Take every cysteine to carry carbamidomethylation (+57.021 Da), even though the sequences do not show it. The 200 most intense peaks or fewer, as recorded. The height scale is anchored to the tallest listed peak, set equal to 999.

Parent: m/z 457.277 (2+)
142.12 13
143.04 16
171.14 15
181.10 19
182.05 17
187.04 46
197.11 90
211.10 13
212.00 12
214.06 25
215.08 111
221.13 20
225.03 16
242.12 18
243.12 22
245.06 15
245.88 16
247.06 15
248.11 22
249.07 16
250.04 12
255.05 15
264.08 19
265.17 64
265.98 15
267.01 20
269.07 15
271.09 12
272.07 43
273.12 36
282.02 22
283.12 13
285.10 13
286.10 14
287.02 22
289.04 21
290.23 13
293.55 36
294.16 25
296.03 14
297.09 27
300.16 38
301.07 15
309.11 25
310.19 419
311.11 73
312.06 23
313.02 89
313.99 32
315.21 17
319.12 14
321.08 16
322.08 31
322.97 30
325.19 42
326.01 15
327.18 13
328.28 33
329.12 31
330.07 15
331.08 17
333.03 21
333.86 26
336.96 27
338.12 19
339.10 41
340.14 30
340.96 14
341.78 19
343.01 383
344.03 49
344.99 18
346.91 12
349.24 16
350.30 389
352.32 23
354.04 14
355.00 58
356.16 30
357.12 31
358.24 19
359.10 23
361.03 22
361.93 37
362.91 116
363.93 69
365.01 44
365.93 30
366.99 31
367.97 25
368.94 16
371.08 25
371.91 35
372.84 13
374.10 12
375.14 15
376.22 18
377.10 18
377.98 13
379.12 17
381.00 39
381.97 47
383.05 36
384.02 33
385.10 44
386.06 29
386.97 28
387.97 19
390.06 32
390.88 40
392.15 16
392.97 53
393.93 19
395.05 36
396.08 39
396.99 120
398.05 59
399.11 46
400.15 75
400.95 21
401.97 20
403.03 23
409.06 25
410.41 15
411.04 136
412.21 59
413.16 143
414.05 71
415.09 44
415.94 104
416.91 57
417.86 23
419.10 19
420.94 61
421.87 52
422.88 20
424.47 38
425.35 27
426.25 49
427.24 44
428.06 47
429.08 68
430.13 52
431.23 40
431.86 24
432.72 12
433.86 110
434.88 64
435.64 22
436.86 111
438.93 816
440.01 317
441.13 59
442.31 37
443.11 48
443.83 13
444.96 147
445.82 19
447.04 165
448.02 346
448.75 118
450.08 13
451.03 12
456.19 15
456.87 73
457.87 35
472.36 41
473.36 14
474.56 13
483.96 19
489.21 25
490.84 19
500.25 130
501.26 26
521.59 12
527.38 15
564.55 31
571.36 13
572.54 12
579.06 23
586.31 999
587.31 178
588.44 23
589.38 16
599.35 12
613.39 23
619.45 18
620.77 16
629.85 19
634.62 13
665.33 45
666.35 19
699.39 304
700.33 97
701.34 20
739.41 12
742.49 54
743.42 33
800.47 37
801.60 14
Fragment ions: 699.39 = y(6), 350.30 = y(6)++, 215.08 = b(2) +LT, 197.11 = b(2)-H2O, 187.04 = a(2), 343.01 = y(3) or b(3), 448.02 = parent-H2O++, 700.33 = y(6) 13C
Match: LTKDLPAR
How sure: doubtful
Other candidates: ITLPSINR [doubtful]
The fragments do not clearly separate these candidates.
Measured neutral mass: 912.539 Da

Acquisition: This sample is of Mus musculus origin. Conditions of this sample: strain: Neuro2a; material: cells; treatment: biotin; extract: streptavidin pull-down, SDS-PAGE gel slice, in-gel trypsin digest; method: nanoLC C18, LTQ-Orbitrap Velos Pro, data-dependent CID. The peptides come from proteins digested with trypsin. Fragment masses are of low resolution, good to about 0.5 m/z.